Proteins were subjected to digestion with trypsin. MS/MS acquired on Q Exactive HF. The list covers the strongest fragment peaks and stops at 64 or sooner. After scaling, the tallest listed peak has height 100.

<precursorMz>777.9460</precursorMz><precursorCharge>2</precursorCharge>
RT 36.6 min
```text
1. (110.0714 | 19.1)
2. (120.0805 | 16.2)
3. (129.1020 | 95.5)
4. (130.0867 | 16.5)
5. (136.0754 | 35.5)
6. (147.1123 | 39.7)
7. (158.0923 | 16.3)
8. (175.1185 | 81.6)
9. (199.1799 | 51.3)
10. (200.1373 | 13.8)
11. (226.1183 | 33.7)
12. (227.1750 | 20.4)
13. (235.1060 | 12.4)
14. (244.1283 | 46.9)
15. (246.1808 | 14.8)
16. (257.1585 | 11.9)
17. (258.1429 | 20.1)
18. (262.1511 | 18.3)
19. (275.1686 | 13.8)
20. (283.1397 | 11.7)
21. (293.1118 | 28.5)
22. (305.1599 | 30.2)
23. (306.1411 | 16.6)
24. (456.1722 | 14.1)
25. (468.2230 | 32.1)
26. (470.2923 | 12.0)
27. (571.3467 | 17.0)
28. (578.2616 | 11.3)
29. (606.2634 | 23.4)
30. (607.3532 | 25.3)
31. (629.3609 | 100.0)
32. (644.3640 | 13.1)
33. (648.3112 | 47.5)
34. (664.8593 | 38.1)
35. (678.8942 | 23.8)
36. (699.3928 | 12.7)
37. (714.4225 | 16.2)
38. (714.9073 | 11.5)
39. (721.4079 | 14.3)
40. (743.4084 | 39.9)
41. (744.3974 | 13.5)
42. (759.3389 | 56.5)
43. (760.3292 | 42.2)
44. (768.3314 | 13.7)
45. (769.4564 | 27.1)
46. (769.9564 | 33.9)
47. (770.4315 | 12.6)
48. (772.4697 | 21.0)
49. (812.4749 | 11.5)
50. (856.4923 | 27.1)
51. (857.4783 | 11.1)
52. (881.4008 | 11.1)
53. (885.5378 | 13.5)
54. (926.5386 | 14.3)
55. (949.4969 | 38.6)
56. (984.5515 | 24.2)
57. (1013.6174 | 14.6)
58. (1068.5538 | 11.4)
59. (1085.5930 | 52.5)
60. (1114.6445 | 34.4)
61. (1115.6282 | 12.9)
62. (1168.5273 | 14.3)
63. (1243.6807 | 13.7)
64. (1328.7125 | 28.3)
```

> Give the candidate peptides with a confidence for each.
IIDKTQLNPGSLQK, probability 0.99

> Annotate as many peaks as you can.
129.1020 [y1-H2O]; 130.0867 [y1-NH3]; 147.1123 [y1]; 199.1799 [a2]; 227.1750 [b2]; 257.1585 [y2-H2O]; 258.1429 [y2-NH3]; 275.1686 [y2]; 470.2923 [b4]; 571.3467 [b5]; 607.3532 [y11^2]; 629.3609 [y6]; 664.8593 [y12^2]; 699.3928 [b6]; 721.4079 [y13^2]; 743.4084 [y7]; 812.4749 [b7]; 856.4923 [y8]; 926.5386 [b8]; 984.5515 [y9]; 1068.5538 [y10-NH3]; 1085.5930 [y10]; 1328.7125 [y12]

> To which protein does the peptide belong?
MAP/microtubule affinity-regulating kinase 3 (A0A7M7QAW0), residues 283 to 296; number of other genes with the same peptide: 25.

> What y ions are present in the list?
y1, y2, y6, y7, y8, y9, y10, y11, y12 and y13.